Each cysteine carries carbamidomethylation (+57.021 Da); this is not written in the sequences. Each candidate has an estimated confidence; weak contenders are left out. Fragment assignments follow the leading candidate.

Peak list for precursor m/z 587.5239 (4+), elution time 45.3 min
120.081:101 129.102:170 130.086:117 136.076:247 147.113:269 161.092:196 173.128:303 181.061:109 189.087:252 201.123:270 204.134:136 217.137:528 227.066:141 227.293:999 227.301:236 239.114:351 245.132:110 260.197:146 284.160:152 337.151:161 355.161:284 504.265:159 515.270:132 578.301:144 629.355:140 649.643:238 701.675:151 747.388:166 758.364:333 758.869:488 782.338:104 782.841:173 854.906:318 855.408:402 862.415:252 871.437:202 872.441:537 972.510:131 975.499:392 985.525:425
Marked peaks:
y14++ isotope: 855.408
y14++: 854.906
y1+: 147.113
imm Y: 136.076
y16+++: 649.643
b14-H2O++ isotope: 782.841
y1-H2O+: 129.102
y4+: 504.265
y18+++: 701.675
y2+: 260.197
b2-H2O+: 227.066
y1-NH3+: 130.086
b14-H2O++: 782.338
Rank 1: EN(deam)GVTHPIDYHTTDYVDEIK, probability 0.85
Formula: C103H151N25O38; Monoisotopic mass: 2346.0652 Da; Error: +0.6 ppm; Share of listed intensity explained: 26%; Bond coverage: 6 of 19; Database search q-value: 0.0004; Taxon: Homo sapiens; Observed mass: 2346.066 Da; Order not shown by the fragments: E1-N2, G3-V4, T5-H6, P7-V16, D17-E18

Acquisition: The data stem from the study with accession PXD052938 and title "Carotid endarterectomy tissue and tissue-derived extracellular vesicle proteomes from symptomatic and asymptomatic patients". The sample was obtained from Homo sapiens. Cleaved with trypsin. The measurements used Orbitrap Exploris 480 as the mass spectrometer and HCD for fragmentation.